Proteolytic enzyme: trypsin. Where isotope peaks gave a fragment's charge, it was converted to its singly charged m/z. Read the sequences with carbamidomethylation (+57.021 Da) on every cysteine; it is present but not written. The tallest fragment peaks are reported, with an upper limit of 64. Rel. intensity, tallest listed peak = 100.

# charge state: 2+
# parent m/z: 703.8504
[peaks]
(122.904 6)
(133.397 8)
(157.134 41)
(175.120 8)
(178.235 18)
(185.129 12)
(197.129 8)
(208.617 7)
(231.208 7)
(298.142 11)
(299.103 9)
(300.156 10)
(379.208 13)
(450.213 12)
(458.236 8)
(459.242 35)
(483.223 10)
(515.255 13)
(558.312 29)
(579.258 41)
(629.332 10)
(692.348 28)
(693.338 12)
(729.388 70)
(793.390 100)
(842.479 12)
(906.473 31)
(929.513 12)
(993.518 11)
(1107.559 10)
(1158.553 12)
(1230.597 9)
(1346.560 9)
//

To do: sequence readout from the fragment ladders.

The precursor is at m/z 703.8504, its charge is 2+, and its neutral mass is 1405.686 Da.

The y-ion series, read from the C-terminus, with a start of 19.018 (water plus a proton):
y1 175.120: +156.102 = R
y3 450.213: +275.093 = a gap (could be M(+15.99) + Q, in either order)
y4 579.258: +129.045 = E
y5 692.348: +113.090 = L/I
y6 793.390: +101.042 = T
y7 906.473: +113.083 = L/I
y8 993.518: +87.045 = S
y9 1107.559: +114.041 = N
Between the last y ion and the whole peptide (MH+): 299.13 = a gap that this step does not resolve

b ions read from the N-terminal end; the starting point is a proton (1.007):
b2 185.129: +184.122 = a gap (could be A + L/I, in either order)
b3 300.156: +115.027 = D

Putting the steps together: <gap 184.122>DNSLTLE<gap 275.093>R. This is not a full sequence. L stands for leucine or isoleucine, which have the same mass.

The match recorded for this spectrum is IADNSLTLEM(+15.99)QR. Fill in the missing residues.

184.122 Da is IA, whose residues add up to 184.121.
275.093 Da is M(+15.99)Q, whose residues add up to 275.094.
Whole peptide: calculated 1405.687 Da, measured 1405.686.

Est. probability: 0.99
Annotation:
m/z 175.120: y1
m/z 450.213: y3
m/z 579.258: y4
m/z 692.348: y5
m/z 793.390: y6
m/z 906.473: y7
m/z 993.518: y8
m/z 1107.559: y9
m/z 185.129: b2
m/z 300.156: b3
m/z 729.388: y6-CH4SO
m/z 842.479: y7-CH4SO
m/z 929.513: y8-CH4SO
m/z 483.223: b5-H2O
m/z 157.134: a2